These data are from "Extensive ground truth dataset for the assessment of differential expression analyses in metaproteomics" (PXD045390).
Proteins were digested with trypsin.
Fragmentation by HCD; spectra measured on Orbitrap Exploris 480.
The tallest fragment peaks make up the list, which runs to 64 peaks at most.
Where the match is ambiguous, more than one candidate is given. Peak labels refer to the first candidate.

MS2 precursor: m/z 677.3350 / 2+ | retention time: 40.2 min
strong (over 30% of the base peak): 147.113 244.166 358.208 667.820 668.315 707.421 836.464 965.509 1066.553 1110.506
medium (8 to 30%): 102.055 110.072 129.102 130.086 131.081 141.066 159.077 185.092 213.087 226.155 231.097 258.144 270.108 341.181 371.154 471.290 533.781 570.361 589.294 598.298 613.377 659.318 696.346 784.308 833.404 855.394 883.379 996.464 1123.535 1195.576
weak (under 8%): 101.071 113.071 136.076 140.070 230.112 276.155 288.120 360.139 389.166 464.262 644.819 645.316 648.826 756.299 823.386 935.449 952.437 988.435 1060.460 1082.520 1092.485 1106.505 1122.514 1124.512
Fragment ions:
147.113	y1
244.166	y2
358.208	y3
471.290	y4
570.361	y5
707.421	y6
836.464	y7
965.509	y8
1066.553	y9
533.781	y9++
598.298	y10++
648.826	y11++
159.077	b2
288.120	b3
389.166	b4
784.308	b7
883.379	b8
996.464	b9
1110.506	b10
129.102	y1-H2O
130.086	y1-NH3
226.155	y2-H2O
341.181	y3-NH3
589.294	y10-H2O++
141.066	b2-H2O
270.108	b3-H2O
371.154	b4-H2O
1092.485	b10-H2O
131.081	a2
213.087	internal-TE-H2O
231.097	internal-TE
360.139	internal-ETE
464.262	internal-HVLN
102.055	immonium E
110.072	immonium H
Best candidate: GTETEEHVLNPK (confident)
Precursor mass error: -1.3 ppm
Residues whose order the peaks leave open: none